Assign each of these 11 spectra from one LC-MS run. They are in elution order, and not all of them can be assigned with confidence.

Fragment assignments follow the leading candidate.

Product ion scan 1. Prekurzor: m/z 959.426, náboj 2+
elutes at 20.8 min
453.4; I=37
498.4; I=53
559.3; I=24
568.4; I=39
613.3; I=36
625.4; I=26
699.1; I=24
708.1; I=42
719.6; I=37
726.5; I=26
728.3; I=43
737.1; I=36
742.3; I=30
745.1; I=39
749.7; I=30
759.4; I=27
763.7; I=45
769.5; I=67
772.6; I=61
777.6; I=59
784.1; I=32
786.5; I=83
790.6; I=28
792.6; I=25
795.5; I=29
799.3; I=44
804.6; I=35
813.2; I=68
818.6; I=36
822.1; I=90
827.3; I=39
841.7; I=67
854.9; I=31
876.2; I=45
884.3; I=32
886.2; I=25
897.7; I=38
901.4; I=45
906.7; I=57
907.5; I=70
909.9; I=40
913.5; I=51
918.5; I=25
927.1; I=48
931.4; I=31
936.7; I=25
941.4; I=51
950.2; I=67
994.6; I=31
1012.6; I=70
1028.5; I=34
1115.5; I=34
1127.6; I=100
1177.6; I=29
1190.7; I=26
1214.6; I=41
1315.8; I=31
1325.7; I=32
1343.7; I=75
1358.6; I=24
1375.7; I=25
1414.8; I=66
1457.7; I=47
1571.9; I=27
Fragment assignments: 909.9 y20++ | 453.4 b5 | 568.4 b6 +N[Deamidated] | 625.4 b7 +G | 769.5 b9 +SG | 913.5 b11 +GS | 1012.6 b12 +V | 1127.6 b13 +D | 1214.6 b14 +S | 1343.7 b15 +E | 1457.7 b16 +N | 1571.9 b17 +N | 886.2 b20++ +AGA | 994.6 b12-H2O | 1325.7 b15-H2O
Best candidate: VPAGKN[Deamidated]GSGGSVDSENNAGAE (confidence 0.95)
Intensity explained: 26%
Backbone bonds with an ion: 13 of 20
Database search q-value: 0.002
Residues the ladder does not order: P2-K5, S8-G9, G10-S11, A18-A20

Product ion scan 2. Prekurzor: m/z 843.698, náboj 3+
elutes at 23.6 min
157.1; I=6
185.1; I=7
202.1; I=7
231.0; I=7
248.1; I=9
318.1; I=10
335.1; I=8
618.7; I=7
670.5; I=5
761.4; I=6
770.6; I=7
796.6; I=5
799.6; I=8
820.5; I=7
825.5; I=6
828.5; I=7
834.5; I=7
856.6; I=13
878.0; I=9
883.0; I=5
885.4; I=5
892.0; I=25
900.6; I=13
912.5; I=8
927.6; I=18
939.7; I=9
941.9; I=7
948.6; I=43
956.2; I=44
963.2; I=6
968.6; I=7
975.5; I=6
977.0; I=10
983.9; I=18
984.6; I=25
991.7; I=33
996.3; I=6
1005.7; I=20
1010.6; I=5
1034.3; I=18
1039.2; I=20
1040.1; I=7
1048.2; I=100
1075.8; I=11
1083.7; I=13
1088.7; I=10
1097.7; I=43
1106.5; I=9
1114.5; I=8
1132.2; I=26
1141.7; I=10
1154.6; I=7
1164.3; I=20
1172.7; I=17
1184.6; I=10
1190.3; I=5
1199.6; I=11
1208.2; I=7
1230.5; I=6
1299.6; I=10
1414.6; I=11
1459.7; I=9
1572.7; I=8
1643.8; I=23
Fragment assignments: 248.1 y2 +ND | 335.1 y3 +S | 885.4 y8 | 956.2 y9 +A | 1114.5 y11 +SA | 1459.7 y14 +DDD | 1172.7 y23++ | 1208.2 y24++ +A | 185.1 b2 +LA | 670.5 b7 | 968.6 b10 +RAA | 1184.6 b12 +TD | 1299.6 b13 +D | 1414.6 b14 +D | 1572.7 b16 +SA | 1643.8 b17 +A | 948.6 b19++ +HD | 983.9 b20++ +A | 1048.2 b21++ +Q | 1097.7 b22++ +V | 231.0 y2-NH3 | 318.1 y3-NH3 | 1010.6 y10-NH3 | 939.7 b19-H2O++ | 1039.2 b21-H2O++ | 1088.7 b22-H2O++ | 1132.2 b23-H2O++ | 157.1 a2
Best candidate: LAGPTDDRAATDDDSAAHDAQVSND via the M+1 peak (confidence 0.99)
Intensity explained: 56%
Backbone bonds with an ion: 15 of 24
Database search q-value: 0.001
Residues the ladder does not order: G3-D7, R8-A10, S15-A16, H18-D19, N24-D25

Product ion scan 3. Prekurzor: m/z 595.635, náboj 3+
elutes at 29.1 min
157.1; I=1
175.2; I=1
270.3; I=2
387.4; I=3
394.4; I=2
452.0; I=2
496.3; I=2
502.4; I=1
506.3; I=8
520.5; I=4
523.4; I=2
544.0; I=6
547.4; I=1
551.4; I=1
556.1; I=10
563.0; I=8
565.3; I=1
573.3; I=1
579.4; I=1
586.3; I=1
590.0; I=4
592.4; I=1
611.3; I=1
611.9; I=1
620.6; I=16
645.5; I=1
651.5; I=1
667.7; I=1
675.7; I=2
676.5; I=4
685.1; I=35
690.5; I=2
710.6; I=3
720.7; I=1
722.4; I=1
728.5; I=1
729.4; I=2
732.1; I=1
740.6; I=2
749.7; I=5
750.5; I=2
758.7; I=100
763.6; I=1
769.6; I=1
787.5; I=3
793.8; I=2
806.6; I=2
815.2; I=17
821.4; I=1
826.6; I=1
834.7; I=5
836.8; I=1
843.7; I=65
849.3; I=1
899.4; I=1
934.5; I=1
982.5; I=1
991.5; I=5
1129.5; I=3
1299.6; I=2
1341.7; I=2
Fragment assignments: nothing assigned
Best candidate: not identified

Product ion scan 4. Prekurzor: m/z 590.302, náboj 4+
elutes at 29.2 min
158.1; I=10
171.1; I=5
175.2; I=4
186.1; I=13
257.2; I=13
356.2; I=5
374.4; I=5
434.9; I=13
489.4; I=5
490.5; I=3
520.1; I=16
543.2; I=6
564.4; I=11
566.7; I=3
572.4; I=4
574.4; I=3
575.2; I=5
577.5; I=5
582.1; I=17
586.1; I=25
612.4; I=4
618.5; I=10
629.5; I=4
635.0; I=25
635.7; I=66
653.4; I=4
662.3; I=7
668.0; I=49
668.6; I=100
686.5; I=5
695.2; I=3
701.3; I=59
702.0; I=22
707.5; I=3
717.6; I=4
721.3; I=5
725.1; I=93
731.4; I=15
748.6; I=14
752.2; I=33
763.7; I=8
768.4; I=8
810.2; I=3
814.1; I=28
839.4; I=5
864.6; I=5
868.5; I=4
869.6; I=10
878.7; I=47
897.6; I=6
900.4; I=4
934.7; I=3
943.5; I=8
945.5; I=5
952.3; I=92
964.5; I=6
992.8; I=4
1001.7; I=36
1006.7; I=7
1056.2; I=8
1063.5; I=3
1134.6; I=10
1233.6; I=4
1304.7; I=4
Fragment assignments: 175.2 y1 +R | 374.4 y3 +AK | 489.4 y4 +D | 618.5 y5 +E | 868.5 y7 +HL | 434.9 y7++ | 520.1 y9++ +GI | 577.5 y10++ +D | 763.7 y13++ +ESR | 878.7 y15++ +ET | 952.3 y16++ +F | 635.0 y16+++ | 1001.7 y17++ +V | 668.0 y17+++ | 701.3 y18+++ +V | 725.1 y19+++ +A | 748.6 y20+++ +A | 186.1 b2 +NA | 257.2 b3 +A | 356.2 b4 +V | 964.5 y8-NH3 | 869.6 y15-H2O++ | 574.4 a6 | 158.1 a2 or y1-NH3 | 731.4 y6 or b7 | 814.1 y14++ or b15++
Best candidate: NAAVVFETESRDGIHLEDAKR via the M+1 peak (confidence 0.99)
Intensity explained: 58%
Backbone bonds with an ion: 14 of 20
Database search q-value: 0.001
Residues the ladder does not order: E7-T8, E9-R11, G13-I14, H15-L16, A19-K20

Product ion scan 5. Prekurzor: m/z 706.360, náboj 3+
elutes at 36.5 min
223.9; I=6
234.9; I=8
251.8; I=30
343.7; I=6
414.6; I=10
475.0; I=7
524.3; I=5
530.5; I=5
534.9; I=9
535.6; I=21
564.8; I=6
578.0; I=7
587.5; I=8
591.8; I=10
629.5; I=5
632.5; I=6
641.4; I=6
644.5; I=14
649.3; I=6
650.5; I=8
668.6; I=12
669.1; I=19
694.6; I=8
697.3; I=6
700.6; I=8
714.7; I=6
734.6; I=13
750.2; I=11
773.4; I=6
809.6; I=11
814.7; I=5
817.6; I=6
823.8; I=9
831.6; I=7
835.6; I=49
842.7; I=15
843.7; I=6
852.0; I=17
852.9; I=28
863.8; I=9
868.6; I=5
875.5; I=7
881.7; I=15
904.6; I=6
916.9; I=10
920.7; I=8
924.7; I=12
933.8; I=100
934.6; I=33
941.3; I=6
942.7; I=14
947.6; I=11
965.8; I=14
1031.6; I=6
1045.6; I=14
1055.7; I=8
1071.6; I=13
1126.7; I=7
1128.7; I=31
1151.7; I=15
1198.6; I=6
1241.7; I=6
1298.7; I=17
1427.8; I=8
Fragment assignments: 587.5 y5 | 734.6 y6 +F | 835.6 y7 +T | 934.6 y8 +V | 1071.6 y9 +H | 1128.7 y10 +G | 564.8 y10++ | 1241.7 y11 +L | 1298.7 y12 +G | 1427.8 y13 +E | 714.7 y13++ | 750.2 y14++ +A | 823.8 y15++ +F | 852.0 y16++ +G | 933.8 y17++ +Y | 668.6 y18+++ +H | 875.5 b8 | 1045.6 b10 +LG | 591.8 b11++ +H | 817.6 y7-H2O | 814.7 y15-H2O++ | 924.7 y17-H2O++ | 632.5 b12-H2O++
Best candidate: LHYGFAEGLGHVTFMLAPR via the M+1 peak (confidence 0.90)
Intensity explained: 50%
Backbone bonds with an ion: 14 of 18
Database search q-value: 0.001
Residues the ladder does not order: M15-R19

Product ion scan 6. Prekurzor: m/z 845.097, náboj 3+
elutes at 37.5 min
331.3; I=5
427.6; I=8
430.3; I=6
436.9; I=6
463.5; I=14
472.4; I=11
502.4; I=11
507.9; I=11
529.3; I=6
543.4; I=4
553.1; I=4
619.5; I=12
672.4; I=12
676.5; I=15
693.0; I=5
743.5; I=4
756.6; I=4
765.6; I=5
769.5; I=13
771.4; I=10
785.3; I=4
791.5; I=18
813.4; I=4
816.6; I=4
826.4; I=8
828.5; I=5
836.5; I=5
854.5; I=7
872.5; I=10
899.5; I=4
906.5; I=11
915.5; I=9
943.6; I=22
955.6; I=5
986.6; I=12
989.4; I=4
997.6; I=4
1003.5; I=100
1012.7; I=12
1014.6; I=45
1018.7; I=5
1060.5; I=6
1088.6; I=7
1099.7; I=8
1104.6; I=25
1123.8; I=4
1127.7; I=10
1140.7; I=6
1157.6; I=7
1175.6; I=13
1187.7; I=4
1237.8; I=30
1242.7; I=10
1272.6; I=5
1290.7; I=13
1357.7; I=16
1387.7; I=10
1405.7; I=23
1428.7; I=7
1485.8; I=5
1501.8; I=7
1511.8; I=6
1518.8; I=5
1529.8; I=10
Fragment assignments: 331.3 y3 +GVR | 430.3 y4 +V | 529.3 y5 +V | 676.5 y6 +F | 791.5 y7 +D | 906.5 y8 +D | 1003.5 y9 +P | 502.4 y9++ | 1104.6 y10 +T | 1175.6 y11 +A | 1290.7 y12 +D | 1405.7 y13 +D | 1518.8 y14 +I | 543.4 b5 | 672.4 b6 +E | 771.4 b7 +V | 872.5 b8 +T | 436.9 b8++ | 943.6 b9 +A | 1014.6 b10 +A | 507.9 b10++ | 1127.7 b11 +I | 1242.7 b12 +D | 1357.7 b13 +D | 1428.7 b14 +A | 1529.8 b15 +T | 765.6 b15++ | 1157.6 y11-H2O | 1272.6 y12-H2O | 1387.7 y13-H2O | 854.5 b8-H2O | 997.6 b10-NH3 | 1511.8 b15-H2O | 756.6 b15-H2O++ | 743.5 a7 | 915.5 a9 | 1099.7 a11 | 472.4 b9++ or b4
Best candidate: ARFPAEVTAAIDDATPDDFVVGVR via the M+1 peak (confidence 0.99)
Intensity explained: 72%
Backbone bonds with an ion: 17 of 23
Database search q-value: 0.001
Residues the ladder does not order: A1-A5, G22-R24

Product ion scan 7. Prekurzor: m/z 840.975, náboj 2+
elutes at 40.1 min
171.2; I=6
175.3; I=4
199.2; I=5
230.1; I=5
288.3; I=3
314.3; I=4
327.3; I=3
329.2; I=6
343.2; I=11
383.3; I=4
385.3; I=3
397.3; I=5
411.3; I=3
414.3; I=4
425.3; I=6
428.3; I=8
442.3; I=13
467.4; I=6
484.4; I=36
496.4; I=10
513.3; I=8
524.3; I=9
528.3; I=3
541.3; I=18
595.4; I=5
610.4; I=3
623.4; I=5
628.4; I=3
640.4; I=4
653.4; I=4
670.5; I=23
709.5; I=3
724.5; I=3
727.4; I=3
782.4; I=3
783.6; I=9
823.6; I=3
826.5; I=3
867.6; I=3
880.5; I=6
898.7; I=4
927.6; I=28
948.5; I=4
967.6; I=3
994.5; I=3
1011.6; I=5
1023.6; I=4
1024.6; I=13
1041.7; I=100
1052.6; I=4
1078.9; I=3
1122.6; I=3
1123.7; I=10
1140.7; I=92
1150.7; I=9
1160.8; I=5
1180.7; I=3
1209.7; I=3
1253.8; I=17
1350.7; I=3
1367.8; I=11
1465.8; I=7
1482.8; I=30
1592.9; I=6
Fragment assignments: 175.3 y1 +R | 288.3 y2 +L | 484.4 y4 +PV | 670.5 y5 +W | 783.6 y6 +L | 927.6 y8 +SG | 1041.7 y9 +N | 1140.7 y10 +V | 1253.8 y11 +L | 1367.8 y12 +N | 1482.8 y13 +D | 199.2 b2 +VV | 314.3 b3 +D | 428.3 b4 +N | 541.3 b5 +L | 640.4 b6 +V | 1011.6 b10 | 467.4 y4-NH3 | 653.4 y5-NH3 | 1023.6 y9-H2O | 1024.6 y9-NH3 | 1122.6 y10-H2O | 1123.7 y10-NH3 | 1350.7 y12-NH3 | 1465.8 y13-NH3 | 411.3 b4-NH3 | 524.3 b5-NH3 | 623.4 b6-NH3 | 880.5 b9-H2O | 994.5 b10-NH3 | 1180.7 b11-NH3 | 171.2 a2 | 513.3 a5
Best candidate: VVDNLVNSGLWPVLR (confidence 0.99)
Intensity explained: 77%
Backbone bonds with an ion: 11 of 14
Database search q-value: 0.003
Termini: one end was not made by the enzyme
Residues the ladder does not order: S8-G9, P12-V13

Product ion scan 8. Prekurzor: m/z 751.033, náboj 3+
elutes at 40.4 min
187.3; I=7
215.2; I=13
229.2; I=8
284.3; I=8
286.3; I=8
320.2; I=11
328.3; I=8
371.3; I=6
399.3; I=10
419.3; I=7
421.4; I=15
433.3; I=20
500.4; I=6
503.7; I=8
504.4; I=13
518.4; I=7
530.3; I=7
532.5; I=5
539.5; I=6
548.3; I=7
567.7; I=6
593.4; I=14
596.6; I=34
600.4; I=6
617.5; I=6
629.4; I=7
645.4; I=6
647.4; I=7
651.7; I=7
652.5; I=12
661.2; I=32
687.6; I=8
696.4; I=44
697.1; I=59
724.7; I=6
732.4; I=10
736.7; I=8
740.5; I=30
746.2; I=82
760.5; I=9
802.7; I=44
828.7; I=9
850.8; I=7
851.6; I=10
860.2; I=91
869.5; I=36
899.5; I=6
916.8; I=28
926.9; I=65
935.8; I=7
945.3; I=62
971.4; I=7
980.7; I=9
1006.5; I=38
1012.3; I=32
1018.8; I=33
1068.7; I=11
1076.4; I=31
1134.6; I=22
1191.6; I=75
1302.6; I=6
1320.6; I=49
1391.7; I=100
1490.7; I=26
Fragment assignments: 421.4 y3 +VFR | 593.4 y5 +GD | 740.5 y6 +F | 869.5 y7 +E | 1006.5 y8 +H | 539.5 y9++ +A | 1134.6 y10 +G | 1191.6 y11 +G | 596.6 y11++ | 1320.6 y12 +E | 661.2 y12++ | 1391.7 y13 +A | 696.4 y13++ | 1490.7 y14 +V | 746.2 y14++ | 802.7 y15++ +L | 860.2 y16++ +D | 916.8 y17++ +L | 945.3 y18++ +G | 1018.8 y19++ +F | 1076.4 y20++ +D | 215.2 b2 +VD | 419.3 b4 +FG | 532.5 b5 +L | 647.4 b6 +D | 760.5 b7 +L | 518.4 y4-H2O | 1302.6 y12-H2O | 687.6 y13-H2O++ | 629.4 b6-H2O | 187.3 a2 | 732.4 a7
Best candidate: VDFGLDLVAEGGAHEFGDVFR via the M+1 peak (confidence 0.99)
Intensity explained: 71%
Backbone bonds with an ion: 17 of 20
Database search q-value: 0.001
Residues the ladder does not order: G17-D18, V19-R21

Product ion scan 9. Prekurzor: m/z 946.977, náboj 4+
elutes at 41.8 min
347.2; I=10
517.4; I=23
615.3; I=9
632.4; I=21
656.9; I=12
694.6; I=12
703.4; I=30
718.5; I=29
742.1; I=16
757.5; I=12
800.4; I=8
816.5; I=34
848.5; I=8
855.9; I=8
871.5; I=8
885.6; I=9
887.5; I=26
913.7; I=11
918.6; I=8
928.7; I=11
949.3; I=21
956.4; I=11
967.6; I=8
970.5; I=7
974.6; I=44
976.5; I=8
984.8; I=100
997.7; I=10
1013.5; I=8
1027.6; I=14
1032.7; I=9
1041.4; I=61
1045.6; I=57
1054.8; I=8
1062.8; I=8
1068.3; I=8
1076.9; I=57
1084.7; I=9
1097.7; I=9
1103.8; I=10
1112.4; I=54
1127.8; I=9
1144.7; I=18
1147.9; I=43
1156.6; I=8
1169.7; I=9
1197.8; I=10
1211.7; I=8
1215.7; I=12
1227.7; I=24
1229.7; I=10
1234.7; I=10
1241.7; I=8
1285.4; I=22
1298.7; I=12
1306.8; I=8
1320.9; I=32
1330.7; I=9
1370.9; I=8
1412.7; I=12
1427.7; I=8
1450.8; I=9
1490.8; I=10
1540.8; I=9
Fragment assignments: 517.4 y5 | 632.4 y6 +D | 703.4 y7 +A | 816.5 y8 +L | 887.5 y9 +A | 974.6 y10 +S | 1045.6 y11 +A | 1144.7 y12 +V | 1215.7 y13 +A | 1330.7 y14 +D | 1490.8 y15 +C[Carbamidomethyl] | 967.6 y29+++ | 757.5 b8 | 885.6 b9 +K | 913.7 b17++ | 949.3 b18++ +A | 984.8 b19++ +A | 1041.4 b20++ +L | 694.6 b20+++ | 1076.9 b21++ +A | 718.5 b21+++ | 1112.4 b22++ +A | 1147.9 b23++ +A | 1227.7 b24++ +C[Carbamidomethyl] | 1285.4 b25++ +D | 1320.9 b26++ +A | 615.3 y6-NH3 | 1027.6 y11-H2O | 1197.8 y13-H2O | 1234.7 b12-H2O | 1127.8 a11 | 742.1 b14++ or b22+++
Best candidate: LGGSLITDKNRPETLDDAALAAAC[Carbamidomethyl]DAVASALADGAVDR via the M+1 peak (confidence 0.95)
Intensity explained: 75%
Backbone bonds with an ion: 19 of 37
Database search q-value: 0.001
Residues the ladder does not order: L1-D8, N10-D17, G34-R38

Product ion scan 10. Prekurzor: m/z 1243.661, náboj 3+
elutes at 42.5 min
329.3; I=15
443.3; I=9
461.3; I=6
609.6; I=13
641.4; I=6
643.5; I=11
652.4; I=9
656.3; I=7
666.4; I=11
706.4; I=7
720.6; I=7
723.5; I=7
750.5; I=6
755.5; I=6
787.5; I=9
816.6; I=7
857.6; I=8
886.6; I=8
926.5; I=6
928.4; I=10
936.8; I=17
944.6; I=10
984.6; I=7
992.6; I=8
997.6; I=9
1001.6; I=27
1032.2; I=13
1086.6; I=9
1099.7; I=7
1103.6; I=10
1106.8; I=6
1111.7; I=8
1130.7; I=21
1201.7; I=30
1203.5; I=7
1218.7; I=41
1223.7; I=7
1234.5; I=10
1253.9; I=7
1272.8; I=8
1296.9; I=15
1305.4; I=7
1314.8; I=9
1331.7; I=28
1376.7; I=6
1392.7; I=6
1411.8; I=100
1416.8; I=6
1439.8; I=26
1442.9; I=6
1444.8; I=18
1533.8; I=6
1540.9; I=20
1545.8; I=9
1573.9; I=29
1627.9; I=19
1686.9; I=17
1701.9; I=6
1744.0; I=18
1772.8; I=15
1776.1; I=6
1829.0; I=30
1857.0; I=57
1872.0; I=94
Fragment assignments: 643.5 y6 | 857.6 y8 +TI | 944.6 y9 +S | 1001.6 y10 +G | 1130.7 y11 +E | 1201.7 y12 +A | 1314.8 y13 +I | 1411.8 y14 +P | 706.4 y14++ | 1540.9 y15 +E | 1627.9 y16 +S | 1872.0 y18 +PF | 936.8 y18++ | 1829.0 y35++ | 1103.6 b11 | 1218.7 b12 +D | 1331.7 b13 +I | 666.4 b13++ | 1444.8 b14 +I | 1573.9 b15 +E | 787.5 b15++ | 1686.9 b16 +L | 1744.0 b17 +G | 1857.0 b18 +L | 1392.7 b27++ | 1296.9 y13-H2O | 1416.8 a14 | 1545.8 a15
Best candidate: AYVEALDRGGADIIELGLPFSEPIAEGSTIQGALVR via the M+1 peak (confidence 0.99)
Intensity explained: 69%
Backbone bonds with an ion: 19 of 35
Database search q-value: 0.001
Residues the ladder does not order: Y2-A11, P19-F20, T29-I30, Q31-R36

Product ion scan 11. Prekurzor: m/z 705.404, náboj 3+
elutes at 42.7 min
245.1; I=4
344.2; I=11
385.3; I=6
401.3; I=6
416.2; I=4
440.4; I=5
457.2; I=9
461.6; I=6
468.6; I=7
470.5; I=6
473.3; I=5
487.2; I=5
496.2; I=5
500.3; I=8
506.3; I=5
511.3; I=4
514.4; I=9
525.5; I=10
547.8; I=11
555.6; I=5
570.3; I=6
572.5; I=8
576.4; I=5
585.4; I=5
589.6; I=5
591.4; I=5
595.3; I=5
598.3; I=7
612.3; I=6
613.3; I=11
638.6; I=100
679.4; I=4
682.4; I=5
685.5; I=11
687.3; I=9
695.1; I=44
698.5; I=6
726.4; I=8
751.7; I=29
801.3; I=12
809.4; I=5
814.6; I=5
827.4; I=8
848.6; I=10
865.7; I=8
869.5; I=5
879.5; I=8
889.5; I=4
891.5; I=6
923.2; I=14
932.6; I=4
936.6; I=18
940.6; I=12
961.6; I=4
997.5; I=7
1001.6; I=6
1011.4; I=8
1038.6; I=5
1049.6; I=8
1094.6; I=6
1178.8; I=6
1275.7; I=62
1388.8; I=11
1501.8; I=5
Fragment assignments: 416.2 y4 | 473.3 y5 +G | 572.5 y6 +V | 685.5 y7 +L | 879.5 y8 +H[Carbamidomethyl] | 440.4 y8++ | 1049.6 y10 +IG | 525.5 y10++ | 1275.7 y12 +PE | 638.6 y12++ | 1388.8 y13 +L | 695.1 y13++ | 1501.8 y14 +I | 751.7 y14++ | 801.3 y15++ +V | 865.7 y16++ +E | 923.2 y17++ +D | 385.3 b4 | 514.4 b5 +E | 613.3 b6 +V | 726.4 b7 +I | 496.2 b5-H2O | 595.3 b6-H2O | 961.6 b19-H2O++ | 585.4 a6 | 698.5 a7 | 936.6 y9 or b9
Best candidate: IGVDEVILPEIGH[Carbamidomethyl]LVGLAGR (confidence 0.75)

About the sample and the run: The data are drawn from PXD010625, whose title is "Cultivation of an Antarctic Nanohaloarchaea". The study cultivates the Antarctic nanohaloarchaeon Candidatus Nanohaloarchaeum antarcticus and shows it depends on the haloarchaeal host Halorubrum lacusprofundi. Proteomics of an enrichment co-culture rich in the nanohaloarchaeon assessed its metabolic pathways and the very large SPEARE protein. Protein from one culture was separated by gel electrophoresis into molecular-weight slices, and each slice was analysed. Sample details: run type: fraction series; organism: Candidatus Nanohaloarchaeum antarcticus with Halorubrum lacusprofundi (enrichment co-culture); material: cells (whole cell protein extract); extract: SDS-PAGE gel slice, in-gel trypsin digest; fraction: gel slice below 52 kDa. enzyme=trypsin. The instrument in this experiment was Orbitrap Fusion Lumos. Expect fragment mass errors of up to 0.5 m/z.